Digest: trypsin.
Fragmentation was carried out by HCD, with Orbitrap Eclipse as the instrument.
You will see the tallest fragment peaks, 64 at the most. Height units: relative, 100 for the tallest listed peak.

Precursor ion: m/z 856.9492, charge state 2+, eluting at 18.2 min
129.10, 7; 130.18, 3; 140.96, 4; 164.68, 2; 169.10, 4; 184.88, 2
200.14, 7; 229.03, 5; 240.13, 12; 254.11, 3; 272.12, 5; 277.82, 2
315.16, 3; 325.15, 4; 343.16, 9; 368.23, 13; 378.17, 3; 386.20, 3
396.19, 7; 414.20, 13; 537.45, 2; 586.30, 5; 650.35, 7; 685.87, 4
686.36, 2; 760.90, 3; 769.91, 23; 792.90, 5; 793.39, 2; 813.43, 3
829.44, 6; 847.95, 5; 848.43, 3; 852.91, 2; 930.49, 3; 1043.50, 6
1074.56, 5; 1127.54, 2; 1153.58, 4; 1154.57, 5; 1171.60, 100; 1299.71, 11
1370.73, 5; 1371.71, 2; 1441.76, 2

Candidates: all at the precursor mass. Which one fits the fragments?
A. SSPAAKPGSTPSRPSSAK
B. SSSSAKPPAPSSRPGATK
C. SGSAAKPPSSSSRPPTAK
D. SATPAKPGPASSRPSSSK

It is A, SSPAAKPGSTPSRPSSAK.

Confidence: 99%
Fragment matches: 1171.60 -> y12, 769.91 -> y16^2, 414.20 -> b5, 368.23 -> int(PAAK), 240.13 -> int(PAA), 1299.71 -> y13, 343.16 -> b4, 396.19 -> b5-H2O, 200.14 -> y2-H2O, 129.10 -> y1-H2O, 650.35 -> y13^2, 829.44 -> y8, 847.95 -> precursor-H2O^2, 1370.73 -> y14, 272.12 -> b3, 586.30 -> y12^2, 1154.57 -> y12-NH3, 1074.56 -> y11, 1153.58 -> y12-H2O, 685.87 -> y14^2, 325.15 -> b4-H2O, 169.10 -> int(PA), 315.16 -> a4, 386.20 -> a5, 813.43 -> y17^2, 254.11 -> b3-H2O, 848.43 -> precursor-NH3^2, 930.49 -> y9, 760.90 -> y16-H2O^2, 1441.76 -> y15